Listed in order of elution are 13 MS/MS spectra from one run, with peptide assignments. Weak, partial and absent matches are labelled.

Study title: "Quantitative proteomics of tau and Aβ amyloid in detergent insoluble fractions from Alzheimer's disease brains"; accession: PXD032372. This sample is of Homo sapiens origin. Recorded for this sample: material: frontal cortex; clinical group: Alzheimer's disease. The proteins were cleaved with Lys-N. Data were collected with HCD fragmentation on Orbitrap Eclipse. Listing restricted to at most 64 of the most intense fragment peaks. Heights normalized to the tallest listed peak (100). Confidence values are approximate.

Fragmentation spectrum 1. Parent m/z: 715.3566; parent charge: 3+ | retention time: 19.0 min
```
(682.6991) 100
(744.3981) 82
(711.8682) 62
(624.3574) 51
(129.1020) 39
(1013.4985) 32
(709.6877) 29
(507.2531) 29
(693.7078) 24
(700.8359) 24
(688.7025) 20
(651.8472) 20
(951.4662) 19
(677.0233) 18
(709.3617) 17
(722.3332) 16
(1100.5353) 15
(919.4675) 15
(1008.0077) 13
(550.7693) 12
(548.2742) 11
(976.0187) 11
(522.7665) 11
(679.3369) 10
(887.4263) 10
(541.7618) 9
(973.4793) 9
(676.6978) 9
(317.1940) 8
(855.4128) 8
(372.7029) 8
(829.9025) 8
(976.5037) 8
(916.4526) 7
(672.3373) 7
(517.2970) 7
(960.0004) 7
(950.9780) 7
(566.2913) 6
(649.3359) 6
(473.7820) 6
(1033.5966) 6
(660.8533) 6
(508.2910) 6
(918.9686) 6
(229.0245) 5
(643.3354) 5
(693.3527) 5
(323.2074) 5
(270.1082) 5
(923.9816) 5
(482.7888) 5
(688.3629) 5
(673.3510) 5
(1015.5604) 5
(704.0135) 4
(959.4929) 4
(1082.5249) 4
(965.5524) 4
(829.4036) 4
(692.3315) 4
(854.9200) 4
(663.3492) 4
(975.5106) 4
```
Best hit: KAANRT(+79.97)PPKSPGDPSKDRAA
Posterior probability: 95%
Could also be: none
Error: -2.6 ppm
Explained intensity: 62%
Cleavages seen: 6 of 19
From protein: Tubulin polymerization-promoting protein (TPPP, O94811)
Position in protein: 9-28
Order taken from the database: K1-T6, P8-K9, P11-D13, P14-D17, R18-A20
Fragment assignments: {"317.1940": "y3", "744.3981": "y7", "372.7029": "y7 2+", "1013.4985": "y10", "507.2531": "y10 2+", "1100.5353": "y11", "550.7693": "y11 2+", "663.3492": "y13 2+", "711.8682": "y14 2+", "722.3332": "b6", "522.7665": "b9 2+", "566.2913": "b10 2+", "700.8359": "b13 2+", "1082.5249": "y11-H2O", "541.7618": "y11-H2O 2+", "923.9816": "y18-H3PO4 2+", "959.4929": "y19-H3PO4 2+", "624.3574": "b6-H3PO4", "473.7820": "b9-H3PO4 2+", "1033.5966": "b10-H3PO4", "517.2970": "b10-H3PO4 2+", "651.8472": "b13-H3PO4 2+", "682.6991": "prec-H3PO4 3+", "709.6877": "prec-NH3 3+", "270.1082": "internal PGD", "323.2074": "internal PPK", "960.0004": "y19-H3PO4 2+ isotope"}

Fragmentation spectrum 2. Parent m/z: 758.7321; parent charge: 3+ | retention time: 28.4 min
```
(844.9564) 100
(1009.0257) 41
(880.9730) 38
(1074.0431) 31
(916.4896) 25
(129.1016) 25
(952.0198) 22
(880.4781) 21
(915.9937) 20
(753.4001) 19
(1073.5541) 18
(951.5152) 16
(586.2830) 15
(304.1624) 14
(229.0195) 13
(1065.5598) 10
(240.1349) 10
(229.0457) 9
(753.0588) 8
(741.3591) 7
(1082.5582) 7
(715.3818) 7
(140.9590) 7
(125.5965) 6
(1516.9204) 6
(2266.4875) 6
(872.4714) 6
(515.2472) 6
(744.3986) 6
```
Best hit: KEN(+0.98)AAAPSPVRAPAPSPAKEER
Posterior probability: 90%
Could also be: none
Error: -0.9 ppm
Explained intensity: 73%
Cleavages seen: 7 of 21
From protein: Paralemmin-1 (PALM, O75781)
Position in protein: 109-130
Order taken from the database: P7-E20, E21-R22
Fragment assignments: {"304.1624": "y2", "844.9564": "y16 2+", "880.4781": "y17 2+", "915.9937": "y18 2+", "951.5152": "y19 2+", "1009.0257": "y20 2+", "1073.5541": "y21 2+", "515.2472": "b5", "586.2830": "b6", "744.3986": "y14-NH3 2+", "240.1349": "b2-H2O", "753.0588": "prec-NH3 3+", "753.4001": "prec-NH3 3+ isotope", "880.9730": "y17 2+ isotope", "916.4896": "y18 2+ isotope", "952.0198": "y19 2+ isotope"}

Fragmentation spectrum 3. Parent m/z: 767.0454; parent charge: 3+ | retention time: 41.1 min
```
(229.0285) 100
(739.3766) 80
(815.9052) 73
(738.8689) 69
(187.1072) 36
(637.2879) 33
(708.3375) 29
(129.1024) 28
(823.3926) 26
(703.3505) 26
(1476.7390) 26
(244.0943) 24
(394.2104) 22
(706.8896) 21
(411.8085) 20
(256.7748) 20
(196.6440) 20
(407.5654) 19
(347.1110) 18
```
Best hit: KAEPPKAPEQ(+0.98)EQAAPGPAAGGEAP
Posterior probability: 25%
Could also be: KAEPPKAPEQEQ(+0.98)AAPGPAAGGEAP (confidence 25%)
Fragment assignments for the first candidate: {"187.1072": "y2", "823.3926": "y10", "703.3505": "b13 2+", "1476.7390": "b14", "738.8689": "b14 2+", "815.9052": "b16 2+", "244.0943": "internal GGE", "394.2104": "internal PGPAA", "739.3766": "b14 2+ isotope"}

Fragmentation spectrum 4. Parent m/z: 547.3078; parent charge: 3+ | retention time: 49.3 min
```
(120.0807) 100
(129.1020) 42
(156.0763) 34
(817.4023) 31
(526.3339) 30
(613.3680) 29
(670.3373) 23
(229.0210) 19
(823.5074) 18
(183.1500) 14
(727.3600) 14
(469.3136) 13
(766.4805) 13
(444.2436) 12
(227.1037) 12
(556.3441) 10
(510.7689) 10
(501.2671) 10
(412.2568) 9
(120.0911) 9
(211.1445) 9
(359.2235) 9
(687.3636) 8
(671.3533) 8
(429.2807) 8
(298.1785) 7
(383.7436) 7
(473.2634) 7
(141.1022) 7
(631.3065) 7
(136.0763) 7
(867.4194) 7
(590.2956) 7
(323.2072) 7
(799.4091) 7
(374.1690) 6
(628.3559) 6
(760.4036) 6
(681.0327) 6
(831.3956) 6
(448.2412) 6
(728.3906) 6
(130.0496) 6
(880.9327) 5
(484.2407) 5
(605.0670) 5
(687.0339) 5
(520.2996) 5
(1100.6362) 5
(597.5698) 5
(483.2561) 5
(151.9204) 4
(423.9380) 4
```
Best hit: KESVPEFPLSPPK(+57.02)K
Posterior probability: 20%
Could also be: KESVPEFPLSPPKK(+57.02) (confidence 10%)
Fragment assignments for the first candidate: {"429.2807": "y3", "526.3339": "y4", "613.3680": "y5", "823.5074": "y7", "412.2568": "y7 2+", "444.2436": "b4", "670.3373": "b6", "817.4023": "b7", "129.1020": "y1-H2O", "298.1785": "y5-H2O 2+", "799.4091": "b7-H2O", "183.1500": "internal PL-CO", "211.1445": "internal PL", "227.1037": "internal PE", "374.1690": "internal PEF", "120.0807": "immonium F"}

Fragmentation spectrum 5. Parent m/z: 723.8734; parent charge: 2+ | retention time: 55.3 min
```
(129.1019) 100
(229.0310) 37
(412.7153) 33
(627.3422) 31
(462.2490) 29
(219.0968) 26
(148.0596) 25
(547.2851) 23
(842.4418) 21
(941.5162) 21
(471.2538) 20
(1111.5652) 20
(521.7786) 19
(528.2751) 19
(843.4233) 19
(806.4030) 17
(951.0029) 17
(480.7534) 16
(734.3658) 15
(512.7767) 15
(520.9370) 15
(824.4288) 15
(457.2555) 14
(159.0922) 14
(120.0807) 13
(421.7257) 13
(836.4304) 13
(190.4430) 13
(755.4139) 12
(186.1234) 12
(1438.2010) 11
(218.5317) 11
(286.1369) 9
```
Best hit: KE(+57.02)NVVQSVTSVAE
Posterior probability: 35%
Could also be: K(+57.02)ENVVQSVTSVAE (confidence 20%); (+57.02)-KENVVQSVTSVAE (confidence 15%)
Fragment assignments for the first candidate: {"148.0596": "y1", "219.0968": "y2", "528.2751": "b4", "627.3422": "b5", "755.4139": "b6", "842.4418": "b7", "421.7257": "b7 2+", "941.5162": "b8", "471.2538": "b8 2+", "521.7786": "b9 2+", "824.4288": "b7-H2O", "412.7153": "b7-H2O 2+", "462.2490": "b8-H2O 2+", "512.7767": "b9-H2O 2+", "1111.5652": "b10-H2O"}

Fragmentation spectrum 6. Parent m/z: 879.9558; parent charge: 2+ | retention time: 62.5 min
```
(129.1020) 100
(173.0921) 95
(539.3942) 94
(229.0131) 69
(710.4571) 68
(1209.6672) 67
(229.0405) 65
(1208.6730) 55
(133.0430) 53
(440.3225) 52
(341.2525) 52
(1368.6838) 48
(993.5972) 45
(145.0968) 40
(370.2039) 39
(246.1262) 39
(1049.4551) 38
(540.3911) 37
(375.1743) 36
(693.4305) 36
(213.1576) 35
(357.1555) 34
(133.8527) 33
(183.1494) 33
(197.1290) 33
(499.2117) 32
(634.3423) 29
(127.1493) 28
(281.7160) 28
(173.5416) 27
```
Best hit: KVIVVGNPANTN(+0.98)C(+57.02)LTAS
Posterior probability: 70%
Could also be: KVIVVGNPAN(+0.98)TNC(+57.02)LTAS (confidence 20%)
From protein: Malate dehydrogenase, cytoplasmic (MDH1, P40925)
Position in protein: 125-141
Fragment assignments for the first candidate: {"1049.4551": "y10", "341.2525": "b3", "440.3225": "b4", "539.3942": "b5", "710.4571": "b7", "1208.6730": "b12", "1368.6838": "b13", "693.4305": "b7-NH3", "499.2117": "internal PANTN(+0.98)", "133.0430": "immonium C(cam)", "1209.6672": "b12 isotope"}

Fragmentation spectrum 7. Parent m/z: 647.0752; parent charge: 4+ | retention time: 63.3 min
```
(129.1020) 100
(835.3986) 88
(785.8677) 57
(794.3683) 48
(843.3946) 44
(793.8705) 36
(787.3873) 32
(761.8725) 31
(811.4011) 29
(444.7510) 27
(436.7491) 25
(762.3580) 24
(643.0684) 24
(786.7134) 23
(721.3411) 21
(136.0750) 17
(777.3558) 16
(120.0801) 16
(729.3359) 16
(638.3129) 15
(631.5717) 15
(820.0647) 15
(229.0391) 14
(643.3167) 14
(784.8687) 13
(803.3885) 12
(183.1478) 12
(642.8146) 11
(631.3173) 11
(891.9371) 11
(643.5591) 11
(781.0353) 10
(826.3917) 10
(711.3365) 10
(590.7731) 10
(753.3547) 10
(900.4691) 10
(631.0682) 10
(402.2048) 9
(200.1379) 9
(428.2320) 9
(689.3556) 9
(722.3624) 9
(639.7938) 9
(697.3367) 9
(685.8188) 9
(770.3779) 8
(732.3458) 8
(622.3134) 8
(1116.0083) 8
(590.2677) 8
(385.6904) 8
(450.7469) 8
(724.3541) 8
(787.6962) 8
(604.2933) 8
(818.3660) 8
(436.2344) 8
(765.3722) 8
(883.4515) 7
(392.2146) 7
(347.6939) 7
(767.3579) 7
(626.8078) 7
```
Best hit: KVKEGM(+15.99)NIVEAMERFGSRN(+0.98)GKTS
Posterior probability: 80%
Could also be: none
Fragment assignments: {"392.2146": "y4", "685.8188": "y12 2+", "721.3411": "y13 2+", "785.8677": "y14 2+", "835.3986": "y15 2+", "891.9371": "y16 2+", "786.7134": "y21 3+", "689.3556": "b6", "803.3885": "b7", "402.2048": "b7 2+", "732.3458": "y7-H2O", "777.3558": "y14-NH3 2+", "826.3917": "y15-H2O 2+", "631.0682": "prec-CH4SO 4+", "642.8146": "prec-NH3 4+", "120.0801": "immonium F", "631.3173": "prec-CH4SO 4+ isotope", "631.5717": "prec-CH4SO 4+ 2nd isotope", "643.0684": "prec-NH3 4+ isotope", "643.3167": "prec-NH3 4+ 2nd isotope"}

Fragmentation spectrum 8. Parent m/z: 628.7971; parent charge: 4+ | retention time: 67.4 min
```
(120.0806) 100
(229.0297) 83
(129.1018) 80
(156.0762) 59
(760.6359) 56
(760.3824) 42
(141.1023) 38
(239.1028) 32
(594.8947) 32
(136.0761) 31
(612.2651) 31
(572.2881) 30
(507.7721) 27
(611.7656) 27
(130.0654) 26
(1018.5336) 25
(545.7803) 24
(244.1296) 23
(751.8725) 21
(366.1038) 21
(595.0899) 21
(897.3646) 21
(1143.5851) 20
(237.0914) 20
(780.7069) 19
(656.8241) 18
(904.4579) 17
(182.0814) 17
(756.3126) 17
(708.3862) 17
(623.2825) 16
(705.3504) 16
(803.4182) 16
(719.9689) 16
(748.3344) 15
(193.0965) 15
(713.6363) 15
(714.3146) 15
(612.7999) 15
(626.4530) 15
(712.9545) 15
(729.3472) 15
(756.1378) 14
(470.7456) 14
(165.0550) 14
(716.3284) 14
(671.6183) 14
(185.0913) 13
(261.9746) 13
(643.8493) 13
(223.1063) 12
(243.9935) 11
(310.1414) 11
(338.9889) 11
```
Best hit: KLRFPAED(+57.02)EFPDLSAHNNHM(+15.99)A
Posterior probability: 20%
Could also be: KLRFPAE(+57.02)DEFPDLSAHNNHM(+15.99)A (confidence 15%)
Fragment assignments for the first candidate: {"237.0914": "y2", "897.3646": "y8", "611.7656": "y11 2+", "507.7721": "b8 2+", "1143.5851": "b9", "572.2881": "b9 2+", "751.8725": "b12 2+", "612.7999": "prec-CH4SO 4+", "120.0806": "immonium F", "612.2651": "y11 2+ isotope"}

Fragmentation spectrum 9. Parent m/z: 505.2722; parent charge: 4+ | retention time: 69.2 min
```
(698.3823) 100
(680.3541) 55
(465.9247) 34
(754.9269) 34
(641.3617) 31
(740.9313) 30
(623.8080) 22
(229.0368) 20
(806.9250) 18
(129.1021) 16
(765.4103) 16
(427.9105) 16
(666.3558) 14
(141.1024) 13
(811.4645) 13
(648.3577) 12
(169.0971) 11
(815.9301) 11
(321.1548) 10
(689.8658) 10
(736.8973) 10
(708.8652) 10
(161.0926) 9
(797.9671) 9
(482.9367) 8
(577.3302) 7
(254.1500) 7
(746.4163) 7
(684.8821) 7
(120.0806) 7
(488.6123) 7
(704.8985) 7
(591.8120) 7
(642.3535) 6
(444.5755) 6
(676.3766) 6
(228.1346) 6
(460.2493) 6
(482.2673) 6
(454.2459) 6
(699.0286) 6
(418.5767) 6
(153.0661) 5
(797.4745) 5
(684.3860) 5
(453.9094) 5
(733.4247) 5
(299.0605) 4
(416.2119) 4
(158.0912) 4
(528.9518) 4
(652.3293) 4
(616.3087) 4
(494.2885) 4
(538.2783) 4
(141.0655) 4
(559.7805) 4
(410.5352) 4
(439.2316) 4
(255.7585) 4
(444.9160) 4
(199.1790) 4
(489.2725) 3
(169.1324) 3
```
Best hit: KM(+15.99)N(+0.98)GRKQSLGELIGTLNAA
Posterior probability: 75%
Could also be: none
Fragment assignments: {"161.0926": "y2", "489.2725": "y5", "623.8080": "b11 2+", "416.2119": "b11 3+", "680.3541": "b12 2+", "453.9094": "b12 3+", "736.8973": "b13 2+", "765.4103": "b14 2+", "815.9301": "b15 2+", "641.3617": "y7-H2O", "642.3535": "y7-NH3", "806.9250": "b15-H2O 2+", "454.2459": "b12 3+ isotope"}

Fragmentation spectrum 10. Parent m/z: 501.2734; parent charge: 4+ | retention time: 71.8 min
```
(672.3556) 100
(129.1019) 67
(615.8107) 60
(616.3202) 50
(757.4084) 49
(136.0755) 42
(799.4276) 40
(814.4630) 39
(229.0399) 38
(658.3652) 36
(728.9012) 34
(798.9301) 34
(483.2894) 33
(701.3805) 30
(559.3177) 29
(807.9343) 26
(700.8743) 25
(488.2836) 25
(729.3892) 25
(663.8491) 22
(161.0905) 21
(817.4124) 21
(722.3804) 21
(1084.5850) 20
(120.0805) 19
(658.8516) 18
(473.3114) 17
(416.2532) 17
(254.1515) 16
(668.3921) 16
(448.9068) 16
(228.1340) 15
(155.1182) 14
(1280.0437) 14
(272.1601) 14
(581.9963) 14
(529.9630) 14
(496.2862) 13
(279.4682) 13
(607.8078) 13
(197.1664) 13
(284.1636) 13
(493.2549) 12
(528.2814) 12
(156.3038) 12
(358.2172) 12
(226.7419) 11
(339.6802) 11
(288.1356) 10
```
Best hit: KMN(+0.98)GRKQSLGELIGTLNAA
Posterior probability: 75%
Could also be: none
Fragment assignments: {"161.0905": "y2", "814.4630": "y16 2+", "615.8107": "b11 2+", "672.3556": "b12 2+", "728.9012": "b13 2+", "757.4084": "b14 2+", "807.9343": "b15 2+", "528.2814": "y6-H2O", "663.8491": "b12-NH3 2+", "798.9301": "b15-H2O 2+", "799.4276": "b15-NH3 2+", "272.1601": "internal IGT"}

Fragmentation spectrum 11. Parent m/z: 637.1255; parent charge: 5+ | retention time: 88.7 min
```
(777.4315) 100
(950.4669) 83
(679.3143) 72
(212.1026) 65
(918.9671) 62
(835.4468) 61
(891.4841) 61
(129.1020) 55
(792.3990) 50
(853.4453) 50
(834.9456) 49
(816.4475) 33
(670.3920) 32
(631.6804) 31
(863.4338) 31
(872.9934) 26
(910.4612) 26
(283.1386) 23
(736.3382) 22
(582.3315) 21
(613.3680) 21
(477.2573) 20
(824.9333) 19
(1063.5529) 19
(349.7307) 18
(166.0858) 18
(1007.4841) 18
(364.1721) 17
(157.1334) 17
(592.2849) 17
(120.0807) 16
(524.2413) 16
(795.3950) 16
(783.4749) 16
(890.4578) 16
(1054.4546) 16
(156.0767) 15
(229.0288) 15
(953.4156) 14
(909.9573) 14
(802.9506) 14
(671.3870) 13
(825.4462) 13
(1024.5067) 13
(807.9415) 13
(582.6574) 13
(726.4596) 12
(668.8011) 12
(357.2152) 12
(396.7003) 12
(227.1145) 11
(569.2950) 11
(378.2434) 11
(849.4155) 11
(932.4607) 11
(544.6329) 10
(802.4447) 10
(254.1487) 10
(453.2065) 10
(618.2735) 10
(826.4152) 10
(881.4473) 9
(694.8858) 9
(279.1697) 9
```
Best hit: KK(+57.02)VADALTNAVAHVDDMPNALSALSDLHAH
Posterior probability: 20%
Could also be: KKVAD(+57.02)ALTNAVAHVDDMPNALSALSDLHAH (confidence 20%); KKVADALTNAVAH(+57.02)VDDMPNALSALSDLHAH (confidence 15%); KKVADALTNAVAHVD(+57.02)DMPNALSALSDLHAH (confidence 5%)
Fragment assignments for the first candidate: {"156.0767": "y1", "227.1145": "y2", "364.1721": "y3", "477.2573": "y4", "592.2849": "y5", "679.3143": "y6", "792.3990": "y7", "396.7003": "y7 2+", "863.4338": "y8", "950.4669": "y9", "1063.5529": "y10", "1007.4841": "y19 2+", "670.3920": "b6", "783.4749": "b7", "853.4453": "b16 2+", "569.2950": "b16 3+", "918.9671": "b17 2+", "1024.5067": "b19 2+", "932.4607": "y9-H2O", "582.3315": "b5-NH3", "909.9573": "b17-H2O 2+", "910.4612": "b17-NH3 2+", "283.1386": "internal PNA", "453.2065": "internal SDLH"}

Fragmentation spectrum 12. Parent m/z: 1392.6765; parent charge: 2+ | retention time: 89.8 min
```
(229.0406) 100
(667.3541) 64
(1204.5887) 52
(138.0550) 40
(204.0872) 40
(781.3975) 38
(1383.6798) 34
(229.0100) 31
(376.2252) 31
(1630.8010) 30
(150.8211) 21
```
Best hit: KTTPTGWTLDQC(+57.02)IQTGVDNPGHPFI selected as M+1
Posterior probability: 60%
Could also be: none
Fragment assignments: {"376.2252": "y3", "667.3541": "y6", "781.3975": "y7", "1630.8010": "b14", "1204.5887": "b22 2+", "1383.6798": "prec-NH3 2+"}

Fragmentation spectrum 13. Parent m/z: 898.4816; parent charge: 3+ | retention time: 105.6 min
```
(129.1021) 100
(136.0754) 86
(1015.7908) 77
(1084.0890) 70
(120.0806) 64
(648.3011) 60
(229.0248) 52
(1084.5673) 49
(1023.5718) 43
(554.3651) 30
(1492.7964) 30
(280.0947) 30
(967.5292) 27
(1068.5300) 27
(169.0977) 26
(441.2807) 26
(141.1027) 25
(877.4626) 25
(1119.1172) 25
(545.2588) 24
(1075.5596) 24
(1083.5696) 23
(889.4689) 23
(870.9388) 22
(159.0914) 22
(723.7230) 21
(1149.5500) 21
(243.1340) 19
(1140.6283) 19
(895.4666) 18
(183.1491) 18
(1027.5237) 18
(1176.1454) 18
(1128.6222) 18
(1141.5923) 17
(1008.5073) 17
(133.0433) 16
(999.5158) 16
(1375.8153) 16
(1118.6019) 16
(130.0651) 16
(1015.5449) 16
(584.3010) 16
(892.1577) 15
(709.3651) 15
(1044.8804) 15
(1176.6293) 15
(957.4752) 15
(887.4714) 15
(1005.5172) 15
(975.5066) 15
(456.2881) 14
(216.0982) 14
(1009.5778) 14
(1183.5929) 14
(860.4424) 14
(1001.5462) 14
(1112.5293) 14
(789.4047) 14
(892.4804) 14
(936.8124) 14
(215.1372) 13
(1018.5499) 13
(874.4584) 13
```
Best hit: KAAAVLPVLDLAQRQN(+0.98)GWLPISAM(+15.99)N
Posterior probability: 55%
Could also be: none
Fragment assignments: {"280.0947": "y2", "648.3011": "y6", "1176.6293": "y21 2+", "441.2807": "b5", "554.3651": "b6", "1023.5718": "b19 2+", "216.0982": "y2-CH4SO", "584.3010": "y6-CH4SO", "892.4804": "prec-H2O 3+", "159.0914": "immonium W"}